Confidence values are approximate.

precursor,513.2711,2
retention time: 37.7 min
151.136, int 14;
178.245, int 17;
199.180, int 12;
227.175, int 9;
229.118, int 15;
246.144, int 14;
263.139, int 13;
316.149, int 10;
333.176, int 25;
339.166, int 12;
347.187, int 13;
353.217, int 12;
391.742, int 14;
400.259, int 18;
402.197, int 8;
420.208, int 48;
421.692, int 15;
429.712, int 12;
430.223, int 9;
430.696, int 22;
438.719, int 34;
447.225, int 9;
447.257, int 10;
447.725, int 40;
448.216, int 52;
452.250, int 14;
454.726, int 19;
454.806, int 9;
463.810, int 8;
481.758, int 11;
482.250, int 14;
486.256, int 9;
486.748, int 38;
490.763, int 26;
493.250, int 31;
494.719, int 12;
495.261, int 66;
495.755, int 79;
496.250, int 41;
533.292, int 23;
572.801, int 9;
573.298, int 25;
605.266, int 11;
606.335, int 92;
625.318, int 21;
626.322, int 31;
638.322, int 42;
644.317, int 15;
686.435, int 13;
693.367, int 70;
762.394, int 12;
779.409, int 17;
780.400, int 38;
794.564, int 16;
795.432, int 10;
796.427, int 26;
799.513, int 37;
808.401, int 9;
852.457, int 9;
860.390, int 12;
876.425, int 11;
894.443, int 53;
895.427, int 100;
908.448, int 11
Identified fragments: 246.144: y2 +NL | 333.176: y3 +S | 420.208: y4 +S | 533.292: y5 +L | 493.250: b4 | 606.335: b5 +L | 693.367: b6 +S | 347.187: b6(2+) | 780.400: b7 +S | 894.443: b8 +N | 447.725: b8(2+) | 229.118: y2-NH3 | 316.149: y3-NH3 | 402.197: y4-H2O | 762.394: b7-H2O | 876.425: b8-H2O | 438.719: b8-H2O(2+)
Suggested sequence: NHIQLSSNL, probability 0.98
PTMs: none
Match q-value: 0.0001
From protein: Eukaryotic translation initiation factor 4E (EIF4E, P06730)
Location: 77-85
Observed mass: 1024.528 Da

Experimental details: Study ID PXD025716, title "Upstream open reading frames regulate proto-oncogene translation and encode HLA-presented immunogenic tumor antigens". Species sampled: Homo sapiens. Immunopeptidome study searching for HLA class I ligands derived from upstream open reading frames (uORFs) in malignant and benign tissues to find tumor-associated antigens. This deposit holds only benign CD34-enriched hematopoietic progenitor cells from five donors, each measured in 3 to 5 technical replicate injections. Sample details: material: CD34-enriched hematopoietic progenitor cells from mobilized blood; clinical group: benign (no hematological malignancy); extract: HLA class I peptides (W6/32 immunoaffinity); method: nano-LC-MS/MS, Orbitrap Fusion Lumos, CID, positive. These peptides were analyzed without prior protease digestion. Precursor fragmentation: CID.